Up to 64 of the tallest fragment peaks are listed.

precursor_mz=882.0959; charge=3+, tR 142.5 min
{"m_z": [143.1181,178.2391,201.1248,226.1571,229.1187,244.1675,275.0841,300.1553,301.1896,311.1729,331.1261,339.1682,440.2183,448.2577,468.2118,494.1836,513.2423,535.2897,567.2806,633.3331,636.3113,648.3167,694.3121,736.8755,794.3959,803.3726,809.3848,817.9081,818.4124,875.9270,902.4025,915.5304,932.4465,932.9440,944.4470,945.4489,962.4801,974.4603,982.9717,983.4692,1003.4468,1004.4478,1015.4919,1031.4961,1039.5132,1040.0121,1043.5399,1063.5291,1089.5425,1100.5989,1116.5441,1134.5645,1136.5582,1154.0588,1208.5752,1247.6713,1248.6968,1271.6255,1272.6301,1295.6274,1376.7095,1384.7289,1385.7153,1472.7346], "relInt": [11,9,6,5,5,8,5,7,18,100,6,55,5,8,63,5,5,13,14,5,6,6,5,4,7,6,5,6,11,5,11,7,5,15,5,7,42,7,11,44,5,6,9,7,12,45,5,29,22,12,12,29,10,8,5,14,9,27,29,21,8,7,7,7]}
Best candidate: [Gln->pyro-Glu]-QGGIEVITNDYSLHATPAC[Carbamidomethyl]VSFGPK - 99%
Molecular formula: C117H178N30O38S; Monoisotopic mass: 2643.2639 Da; Matched intensity: 62%; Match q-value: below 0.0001; Protein: Heat shock protein 110 (hsp-110, Q05036); Order taken from the database: Q1-I4, N9-D10, Y11-S12, P17-A18, C19-V20, P24-K25
Peak assignments: 201.12 int. SL, 226.16 y2-H2O, 229.12 int. EV, 244.17 y2, 300.16 int. GIE, 301.19 y3, 311.17 a4, 331.13 int. TND, 339.17 b4, 440.22 a5, 448.26 y4, 468.21 b5, 535.29 y5, 567.28 b6, 636.31 y12 2+, 794.40 y7, 809.38 y15-NH3 2+, 817.91 y15 2+, 818.41 y15 2+ iso1, 932.45 y17 2+, 945.45 y9-NH3, 962.48 y9, 974.46 y18-NH3 2+, 982.97 y18 2+, 1039.51 y19 2+, 1063.53 y10, 1116.54 y11-H2O, 1134.56 y11, 1271.63 y12, 1272.63 y12 iso1, 1384.73 y13

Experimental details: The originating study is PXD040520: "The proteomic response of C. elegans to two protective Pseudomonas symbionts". The sample comes from Caenorhabditis elegans. Conditions of this sample: material: whole body; genotype: wild type; treatment: Pseudomonas lurida MYb11; time: 12 h post L4 (young adult); medium: peptone-free medium plates. Cleavage enzyme: trypsin. Fragmentation by HCD; spectra measured on Orbitrap Fusion Lumos.